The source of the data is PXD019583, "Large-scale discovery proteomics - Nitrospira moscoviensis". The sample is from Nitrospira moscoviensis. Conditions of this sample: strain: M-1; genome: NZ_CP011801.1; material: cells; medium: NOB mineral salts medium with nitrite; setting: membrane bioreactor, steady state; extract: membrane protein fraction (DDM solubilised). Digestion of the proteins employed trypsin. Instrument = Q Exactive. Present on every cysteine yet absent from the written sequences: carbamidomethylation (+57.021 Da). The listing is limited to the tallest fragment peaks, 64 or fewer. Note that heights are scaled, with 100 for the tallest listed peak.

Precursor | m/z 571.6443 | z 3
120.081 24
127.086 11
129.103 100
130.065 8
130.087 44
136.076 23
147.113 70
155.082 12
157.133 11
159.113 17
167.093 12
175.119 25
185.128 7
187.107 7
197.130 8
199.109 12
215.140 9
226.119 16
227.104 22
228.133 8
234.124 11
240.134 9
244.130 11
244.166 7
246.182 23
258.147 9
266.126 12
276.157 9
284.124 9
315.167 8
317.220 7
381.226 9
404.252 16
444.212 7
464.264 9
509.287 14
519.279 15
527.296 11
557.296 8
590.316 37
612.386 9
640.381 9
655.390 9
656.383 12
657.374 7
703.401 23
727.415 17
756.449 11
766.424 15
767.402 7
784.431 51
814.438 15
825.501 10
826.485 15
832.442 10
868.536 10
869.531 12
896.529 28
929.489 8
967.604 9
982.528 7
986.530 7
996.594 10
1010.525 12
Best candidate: ELRQLSGPELADKEK
Confidence: 0.99
Runners-up: none in contention
Modified residues: none | Mass error: +0.4 ppm | Matched intensity: 62% | Cleavages seen: 11 of 14 | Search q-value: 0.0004 | Organism: Nitrospira moscoviensis | Observed mass: 1711.911 Da | Residues whose order the peaks leave open: E1-Q4
Peak annotations: int GP-CO 127.086, y1-H2O+ 129.103, y1-NH3+ 130.087, y1+ 147.113, int GP 155.082, int LA-CO 157.133, int LA 185.128, int PE-CO 199.109, a2+ 215.140, int PE 227.104, int DK 244.130, y2-H2O+ 258.147, y2+ 276.157, int GPE 284.124, int ADK 315.167, b3-H2O+ 381.226, y3+ 404.252, int ADKE 444.212, b4-H2O+ 509.287, y4+ 519.279, b4+ 527.296, y5+ 590.316, a5+ 612.386, b5+ 640.381, y6+ 703.401, b6+ 727.415, b7-H2O+ 766.424, b7-NH3+ 767.402, b7+ 784.431, y7-H2O+ 814.438, y7+ 832.442, y8+ 929.489, b9+ 1010.525